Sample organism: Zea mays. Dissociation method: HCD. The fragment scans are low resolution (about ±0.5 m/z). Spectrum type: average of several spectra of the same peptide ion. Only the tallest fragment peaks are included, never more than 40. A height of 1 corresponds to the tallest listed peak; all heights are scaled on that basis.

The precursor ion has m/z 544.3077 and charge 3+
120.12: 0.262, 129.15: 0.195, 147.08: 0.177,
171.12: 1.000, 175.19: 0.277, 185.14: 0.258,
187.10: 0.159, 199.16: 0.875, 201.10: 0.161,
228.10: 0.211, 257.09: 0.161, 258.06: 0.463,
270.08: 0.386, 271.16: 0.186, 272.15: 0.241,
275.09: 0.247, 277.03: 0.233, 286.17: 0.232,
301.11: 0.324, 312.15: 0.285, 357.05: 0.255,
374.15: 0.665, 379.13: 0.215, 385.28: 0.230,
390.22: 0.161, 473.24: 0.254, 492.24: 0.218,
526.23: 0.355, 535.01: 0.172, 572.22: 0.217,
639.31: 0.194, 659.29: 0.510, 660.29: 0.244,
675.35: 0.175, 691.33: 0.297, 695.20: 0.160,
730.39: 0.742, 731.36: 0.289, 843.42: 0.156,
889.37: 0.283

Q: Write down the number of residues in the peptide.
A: Length: 15 residues.

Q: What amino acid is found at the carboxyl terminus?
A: Lysine [K].

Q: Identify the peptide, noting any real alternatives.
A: VVLIM[Oxidation]ESIADAVVQK (prob. 99%)

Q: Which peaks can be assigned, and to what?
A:
y1	147.08
y2	275.09
y3	374.15
y4	473.24
y6	659.29
y7	730.39
y8	843.42
b2	199.16
b3	312.15
b5	572.22
y2-H2O	257.09
y2-NH3	258.06
y5-H2O	526.23
a2	171.12
y7 M+1	731.36

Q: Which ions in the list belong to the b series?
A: b2, b3 and b5.

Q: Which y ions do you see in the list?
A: y1, y2, y3, y4, y6, y7 and y8.

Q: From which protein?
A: NADP-dependent glyceraldehyde-3-phosphate dehydrogenase (GPN1, Q43272), residues 305 to 319.

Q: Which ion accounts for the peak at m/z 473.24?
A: That's y4 at m/z 473.24, in other words the last 4 residues (VVQK), charge 1+.